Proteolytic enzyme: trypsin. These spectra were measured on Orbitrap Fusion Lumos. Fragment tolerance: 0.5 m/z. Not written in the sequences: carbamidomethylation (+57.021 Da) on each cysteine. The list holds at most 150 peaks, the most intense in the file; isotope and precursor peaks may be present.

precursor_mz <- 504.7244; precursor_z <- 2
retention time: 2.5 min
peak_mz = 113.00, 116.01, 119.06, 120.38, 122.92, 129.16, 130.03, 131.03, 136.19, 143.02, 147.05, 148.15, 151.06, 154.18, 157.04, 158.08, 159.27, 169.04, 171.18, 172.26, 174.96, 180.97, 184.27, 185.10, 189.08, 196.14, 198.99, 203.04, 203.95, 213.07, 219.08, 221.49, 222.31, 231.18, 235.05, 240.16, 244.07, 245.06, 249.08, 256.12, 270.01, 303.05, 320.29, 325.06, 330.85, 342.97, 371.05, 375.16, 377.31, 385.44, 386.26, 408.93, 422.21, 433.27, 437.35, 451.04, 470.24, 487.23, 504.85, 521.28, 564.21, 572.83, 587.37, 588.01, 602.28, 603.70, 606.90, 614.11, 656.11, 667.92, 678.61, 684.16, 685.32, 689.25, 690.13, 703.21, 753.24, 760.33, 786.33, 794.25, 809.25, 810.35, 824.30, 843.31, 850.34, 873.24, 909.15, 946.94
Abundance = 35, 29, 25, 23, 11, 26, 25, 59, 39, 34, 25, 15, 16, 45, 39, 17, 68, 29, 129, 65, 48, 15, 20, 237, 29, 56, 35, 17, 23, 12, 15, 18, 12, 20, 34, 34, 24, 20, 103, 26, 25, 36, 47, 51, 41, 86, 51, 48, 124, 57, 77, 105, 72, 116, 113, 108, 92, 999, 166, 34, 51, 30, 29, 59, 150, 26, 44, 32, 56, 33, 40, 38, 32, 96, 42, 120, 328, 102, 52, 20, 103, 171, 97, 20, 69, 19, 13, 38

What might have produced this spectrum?
#1 ASM[Oxidation]TDPSQR | confident, 99%

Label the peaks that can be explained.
{"487.23": "y4", "602.28": "y5", "703.21": "y6", "470.24": "y4-NH3", "850.34": "y7", "131.03": "a2", "157.04": "y1-H2O"}

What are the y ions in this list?
y4, y5, y6 and y7.

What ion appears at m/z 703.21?
You are looking at y6 at m/z 703.21, which corresponds to the last 6 residues (TDPSQR), charge 1+.